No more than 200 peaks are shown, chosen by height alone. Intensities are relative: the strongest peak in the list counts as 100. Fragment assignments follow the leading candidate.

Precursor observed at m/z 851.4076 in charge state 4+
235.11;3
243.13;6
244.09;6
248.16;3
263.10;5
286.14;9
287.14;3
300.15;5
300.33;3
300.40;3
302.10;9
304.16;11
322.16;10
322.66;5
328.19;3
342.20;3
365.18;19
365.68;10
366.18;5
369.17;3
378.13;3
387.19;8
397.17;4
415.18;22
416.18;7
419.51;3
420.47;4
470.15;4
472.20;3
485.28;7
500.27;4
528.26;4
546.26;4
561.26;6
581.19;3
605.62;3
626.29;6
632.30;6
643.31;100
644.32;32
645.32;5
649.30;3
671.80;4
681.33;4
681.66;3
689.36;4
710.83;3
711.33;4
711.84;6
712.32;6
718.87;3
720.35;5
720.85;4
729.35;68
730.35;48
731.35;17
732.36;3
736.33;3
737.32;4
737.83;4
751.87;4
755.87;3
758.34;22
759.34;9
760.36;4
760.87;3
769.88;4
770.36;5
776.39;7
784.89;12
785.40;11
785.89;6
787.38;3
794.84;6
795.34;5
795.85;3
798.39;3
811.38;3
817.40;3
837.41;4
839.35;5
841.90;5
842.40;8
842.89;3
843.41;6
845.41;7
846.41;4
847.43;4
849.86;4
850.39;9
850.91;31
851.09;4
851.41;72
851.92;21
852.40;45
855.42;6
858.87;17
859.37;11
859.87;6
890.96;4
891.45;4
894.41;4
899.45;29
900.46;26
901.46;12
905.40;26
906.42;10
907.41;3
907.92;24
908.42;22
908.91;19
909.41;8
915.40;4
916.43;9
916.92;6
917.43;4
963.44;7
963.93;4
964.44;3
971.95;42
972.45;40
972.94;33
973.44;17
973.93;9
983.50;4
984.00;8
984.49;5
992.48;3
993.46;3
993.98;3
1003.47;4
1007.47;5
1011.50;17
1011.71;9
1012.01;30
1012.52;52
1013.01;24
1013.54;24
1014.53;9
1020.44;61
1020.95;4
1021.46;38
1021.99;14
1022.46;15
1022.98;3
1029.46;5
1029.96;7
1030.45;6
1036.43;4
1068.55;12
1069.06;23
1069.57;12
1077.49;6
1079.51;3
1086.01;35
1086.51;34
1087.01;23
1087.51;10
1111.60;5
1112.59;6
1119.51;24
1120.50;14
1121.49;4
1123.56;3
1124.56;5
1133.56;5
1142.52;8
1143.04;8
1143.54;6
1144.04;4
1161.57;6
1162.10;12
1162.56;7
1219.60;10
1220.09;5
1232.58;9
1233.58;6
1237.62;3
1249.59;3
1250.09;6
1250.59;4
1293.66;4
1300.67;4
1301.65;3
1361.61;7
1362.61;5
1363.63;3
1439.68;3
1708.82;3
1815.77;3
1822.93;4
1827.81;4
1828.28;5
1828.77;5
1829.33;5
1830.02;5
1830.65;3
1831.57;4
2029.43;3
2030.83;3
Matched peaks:
y2 304.16
y4 546.26
y5 643.31
y5++ 322.16
y6 758.34
y7 905.40
y8 1020.44
y9 1119.51
y10 1232.58
y11 1361.61
b13++ 784.89
b15++ 907.92
b15+++ 605.62
b16++ 971.95
b18++ 1086.01
b21++ 1249.59
y5-NH3 626.29
b14-NH3++ 841.90
b16-NH3++ 963.44
b18-NH3++ 1077.49
internal LVD 328.19
internal VEL 342.20
internal DFD 378.13
internal DQVE 472.20
y5++ isotope 322.66
y5 isotope 644.32
y5 2nd isotope 645.32
y6 isotope 759.34
b13++ isotope 785.40
b14-NH3++ isotope 842.40
b15++ isotope 908.42
b16-NH3++ isotope 963.93
b16-NH3++ 2nd isotope 964.44
b16++ isotope 972.45
b18++ isotope 1086.51
b18++ 2nd isotope 1087.01
b18++ 3rd isotope 1087.51
y9 isotope 1120.50
y10 isotope 1233.58
b21++ isotope 1250.09
b21++ 2nd isotope 1250.59
y11 isotope 1362.61
Candidates, best first:
- LLPERKEVEETDEMDQVELVDFDPNQER (very likely, 90%)
Molecular formula: C144H228N38O55S | Mass error: +2.3 ppm | Cleavages seen: 12 of 27 | Protein: DnaJ homolog subfamily A member 1 (DNAJA1, P31689) | Protein positions: 345-372 | Organism: Homo sapiens

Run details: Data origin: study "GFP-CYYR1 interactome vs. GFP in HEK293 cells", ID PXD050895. The biological material was derived from Homo sapiens. Digestion protease: trypsin. Acquisition details: instrument Q Exactive HF-X, fragmentation HCD.